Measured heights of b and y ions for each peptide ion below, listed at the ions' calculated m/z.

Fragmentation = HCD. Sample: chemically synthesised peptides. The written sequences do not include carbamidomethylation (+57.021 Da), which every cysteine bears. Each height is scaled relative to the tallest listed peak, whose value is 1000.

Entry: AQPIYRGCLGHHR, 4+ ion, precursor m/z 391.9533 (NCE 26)
175.119 : 150 <y1>
200.103 : 170 <b2>
225.122 : 40 <y3++>
253.633 : 20 <y4++>
312.178 : 90 <y2>
385.858 : 40 <y9+++>
423.552 : 70 <y10+++>
449.237 : 50 <y3>
455.903 : 1000 <y11+++>
496.751 : 20 <y8++>
506.258 : 90 <y4>
578.283 : 670 <y9++>
619.342 : 20 <y5>
634.825 : 500 <y10++>

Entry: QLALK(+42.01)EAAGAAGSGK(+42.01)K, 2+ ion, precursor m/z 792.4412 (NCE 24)
147.113 : 80 <y1>
242.150 : 280 <b2>
313.187 : 330 <b3>
317.218 : 30 <y2>
374.240 : 90 <y3>
426.271 : 250 <b4>
461.272 : 70 <y4>
518.293 : 290 <y5>
579.809 : 160 <y12++>
589.330 : 300 <y6>
596.377 : 190 <b5>
636.351 : 140 <y13++>
660.367 : 160 <y7>
671.870 : 140 <y14++>
717.389 : 770 <y8>
725.419 : 150 <b6>
728.412 : 40 <y15++>
788.426 : 580 <y9>
796.456 : 140 <b7>
859.463 : 650 <y10>
867.493 : 160 <b8>
924.515 : 50 <b9>
988.506 : 1000 <y11>
995.552 : 90 <b10>
1066.589 : 80 <b11>
1123.611 : 30 <b12>
1158.611 : 590 <y12>
1210.643 : 10 <b13>
1271.695 : 340 <y13>
1342.733 : 400 <y14>
1437.770 : 40 <b15>

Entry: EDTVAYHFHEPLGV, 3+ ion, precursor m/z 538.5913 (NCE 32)
118.086 : 710 <y1>
175.108 : 1000 <y2>
245.077 : 170 <b2>
288.192 : 70 <y3>
346.124 : 70 <b3>
385.245 : 380 <y4>
468.240 : 90 <y8++>
514.287 : 40 <y5>
549.772 : 70 <y9++>
550.743 : 100 <b9++>
585.291 : 270 <y10++>
615.265 : 150 <b10++>
634.825 : 150 <y11++>
651.346 : 40 <y6>
663.791 : 90 <b11++>
685.349 : 80 <y12++>
720.333 : 30 <b12++>
742.862 : 50 <y13++>
816.352 : 20 <b7>
935.473 : 70 <y8>
963.421 : 20 <b8>
1098.537 : 20 <y9>
1100.480 : 70 <b9>
1169.574 : 40 <y10>
1229.522 : 50 <b10>

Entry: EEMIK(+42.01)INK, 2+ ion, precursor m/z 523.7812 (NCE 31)
147.113 : 120 <y1>
259.092 : 240 <b2>
261.156 : 400 <y2>
329.218 : 90 <y5++>
374.240 : 330 <y3>
390.133 : 60 <b3>
394.739 : 90 <y6++>
544.345 : 1000 <y4>
657.429 : 470 <y5>
788.470 : 450 <y6>
917.512 : 40 <y7>

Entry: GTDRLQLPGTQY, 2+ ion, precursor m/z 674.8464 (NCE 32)
182.081 : 70 <y1>
310.140 : 70 <y2>
336.177 : 10 <b6++>
411.187 : 20 <y3>
430.204 : 50 <b4>
441.246 : 20 <b8++>
468.209 : 10 <y4>
469.756 : 20 <b9++>
520.280 : 20 <b10++>
543.289 : 60 <b5>
565.262 : 440 <y5>
671.347 : 360 <b6>
678.346 : 70 <y6>
784.431 : 1000 <b7>
881.484 : 20 <b8>
938.505 : 130 <b9>
1039.553 : 190 <b10>
1167.612 : 50 <b11>

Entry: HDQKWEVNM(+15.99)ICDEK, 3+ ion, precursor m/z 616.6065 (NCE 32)
147.113 : 600 <y1>
253.093 : 975 <b2>
276.155 : 1000 <y2>
348.167 : 225 <b5++>
381.152 : 325 <b3>
391.182 : 325 <y3>
406.170 : 62 <y6++>
412.688 : 575 <b6++>
462.222 : 450 <b7++>
463.191 : 38 <y7++>
509.247 : 438 <b4>
519.244 : 200 <b8++>
551.213 : 875 <y4>
592.761 : 250 <b9++>
649.303 : 125 <b10++>
664.297 : 688 <y5>
695.326 : 150 <b5>
786.832 : 225 <b12++>
798.363 : 88 <y12++>
811.332 : 288 <y6>
824.369 : 500 <b6>
855.877 : 88 <y13++>
923.437 : 250 <b7>
925.375 : 663 <y7>
1024.444 : 225 <y8>
1037.480 : 88 <b8>
1153.486 : 137 <y9>
1339.566 : 100 <y10>

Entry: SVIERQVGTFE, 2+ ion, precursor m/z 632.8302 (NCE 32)
187.108 : 570 <b2>
300.192 : 180 <b3>
429.234 : 120 <b4>
552.266 : 120 <y5>
836.426 : 730 <y7>
965.469 : 1000 <y8>
1078.553 : 600 <y9>

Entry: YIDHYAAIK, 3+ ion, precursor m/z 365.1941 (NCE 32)
147.113 : 1000 <y1>
260.197 : 320 <y2>
265.124 : 20 <b4++>
277.155 : 20 <b2>
331.234 : 210 <y3>
351.700 : 430 <y6++>
402.271 : 360 <y4>
409.214 : 310 <y7++>
465.756 : 50 <y8++>
529.241 : 140 <b4>
565.334 : 410 <y5>
692.304 : 30 <b5>
702.393 : 110 <y6>
763.341 : 40 <b6>
817.420 : 110 <y7>

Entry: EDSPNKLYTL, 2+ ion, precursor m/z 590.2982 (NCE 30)
132.102 : 600 <y1>
233.150 : 1000 <y2>
245.077 : 290 <b2>
332.109 : 80 <b3>
396.213 : 40 <y3>
424.747 : 300 <y7++>
468.263 : 40 <y8++>
524.751 : 10 <b9++>
543.205 : 20 <b5>
637.392 : 40 <y5>
671.299 : 50 <b6>
751.435 : 60 <y6>
784.384 : 240 <b7>
848.488 : 210 <y7>
935.520 : 90 <y8>
947.447 : 260 <b8>
1048.495 : 60 <b9>
1050.547 : 10 <y9>

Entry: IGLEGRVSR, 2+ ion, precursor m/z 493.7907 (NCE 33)
171.113 : 394 <b2>
175.119 : 1000 <y1>
262.151 : 98 <y2>
284.197 : 213 <b3>
287.675 : 885 <y5++>
352.196 : 49 <y6++>
361.219 : 197 <y3>
408.738 : 131 <y7++>
437.249 : 787 <y8++>
574.342 : 98 <y5>
626.362 : 131 <b6>
703.385 : 131 <y6>
812.462 : 279 <b8>
873.490 : 180 <y8>

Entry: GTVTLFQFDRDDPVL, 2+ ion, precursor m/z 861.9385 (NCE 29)
132.102 : 20 <y1>
159.076 : 60 <b2>
231.170 : 40 <y2>
258.145 : 70 <b3>
328.223 : 360 <y3>
359.193 : 290 <b4>
443.250 : 30 <y4>
472.277 : 130 <b5>
619.345 : 50 <b6>
698.331 : 110 <b12++>
714.378 : 140 <y6>
733.370 : 10 <y12++>
746.857 : 90 <b13++>
796.391 : 30 <b14++>
829.405 : 180 <y7>
894.472 : 20 <b8>
976.473 : 410 <y8>
1104.532 : 490 <y9>
1165.600 : 50 <b10>
1251.600 : 1000 <y10>
1280.627 : 70 <b11>
1364.684 : 260 <y11>
1395.654 : 730 <b12>
1465.732 : 210 <y12>
1492.707 : 10 <b13>
1591.775 : 20 <b14>